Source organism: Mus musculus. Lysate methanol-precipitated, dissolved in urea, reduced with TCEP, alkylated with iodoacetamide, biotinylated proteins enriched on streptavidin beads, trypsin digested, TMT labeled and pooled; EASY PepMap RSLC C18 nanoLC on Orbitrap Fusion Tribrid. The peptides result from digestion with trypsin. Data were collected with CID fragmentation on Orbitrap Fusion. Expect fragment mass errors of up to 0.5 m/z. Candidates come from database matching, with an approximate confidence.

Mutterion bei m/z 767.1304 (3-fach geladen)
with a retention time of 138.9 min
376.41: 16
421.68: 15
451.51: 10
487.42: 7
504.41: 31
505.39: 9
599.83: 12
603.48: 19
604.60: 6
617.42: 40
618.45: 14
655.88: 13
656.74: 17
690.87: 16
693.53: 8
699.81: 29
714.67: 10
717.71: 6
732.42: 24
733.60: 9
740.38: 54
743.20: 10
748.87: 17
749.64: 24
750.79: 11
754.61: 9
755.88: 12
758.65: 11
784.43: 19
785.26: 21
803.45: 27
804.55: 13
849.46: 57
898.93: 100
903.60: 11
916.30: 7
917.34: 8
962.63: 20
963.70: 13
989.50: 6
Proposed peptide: [TMT6plex]-RLQVDSLVGLSVAEVQK[TMT6plex], 0.99
Formula: C96[13C]8H181N25[15N]2O30
Calculated monoisotopic mass: 2298.3677 Da
Error: +0.7 ppm
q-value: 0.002
Protein match: Mesothelin (Msln, Q61468)
Protein's organism: Mus musculus
Observed mass: 2298.369 Da
Order not shown by the fragments: R1-G9
Peak identities: y(1) (376.41), y(2)-17 (487.42), y(2) (504.41), y(2)+i (505.39), b(9)^2 (599.83), y(3) (603.48), y(3)+i (604.60), b(10)^2 (655.88), b(11)^2 (699.81), y(4) (732.42), y(4)+i (733.60), b(12)-18^2 or b(12)-17^2 (740.38), b(13)^2 (784.43), y(5) (803.45), y(5)+i (804.55), b(14)^2 (849.46), b(15)^2 (898.93), b(16)^2 (962.63), y(7) (989.50)